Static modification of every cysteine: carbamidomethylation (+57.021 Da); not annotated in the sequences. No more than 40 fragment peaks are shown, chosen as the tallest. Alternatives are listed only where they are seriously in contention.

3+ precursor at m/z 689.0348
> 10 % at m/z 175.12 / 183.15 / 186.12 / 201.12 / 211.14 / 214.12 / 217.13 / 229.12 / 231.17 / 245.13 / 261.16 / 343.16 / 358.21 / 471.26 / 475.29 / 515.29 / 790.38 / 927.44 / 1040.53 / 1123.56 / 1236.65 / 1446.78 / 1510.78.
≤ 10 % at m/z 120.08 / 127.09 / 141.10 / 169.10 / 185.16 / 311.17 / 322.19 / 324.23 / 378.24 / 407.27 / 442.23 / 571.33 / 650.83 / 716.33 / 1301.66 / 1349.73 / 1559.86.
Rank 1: NVEVLPLLM[Oxidation]IHGW[Dioxidation]PGSVR
ID confidence: 0.90
Chemical formula: C93H149N25O26S
Precursor mass error: -0.0 ppm
Backbone bonds with an ion: 10 of 17
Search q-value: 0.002
From protein: Epoxide hydrolase (LOC118279322, A0A9R0ET01)
Location: 141-158
Organism: Spodoptera frugiperda
Measured neutral mass: 2064.083 Da
Ion assignments: y1 = 175.12, y5 = 515.29, y7 = 790.38, y8 = 927.44, y9 = 1040.53, y11^2 = 650.83, y13 = 1510.78, b2 = 214.12, b3 = 343.16, b4 = 442.23, y6-NH3 = 716.33, y10-CH4SO = 1123.56, y11-CH4SO = 1236.65, y12-CH4SO = 1349.73, y13-CH4SO = 1446.78, y14-CH4SO = 1559.86, a2 = 186.12, internal LPL = 324.23, internal PLLM[Oxidation] = 471.26

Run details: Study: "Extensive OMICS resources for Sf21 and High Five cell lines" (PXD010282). The study's record names Spodoptera frugiperda and Trichoplusia ni. Sample conditions: strain: Sf21; material: cells; extract: tryptic peptides, high pH reversed-phase prefractionated; method: MaxQuant Andromeda peak list, HCD FTMS. Digest: trypsin. Fragment m/z values are singly charged equivalents where a charge could be assigned, and as recorded otherwise.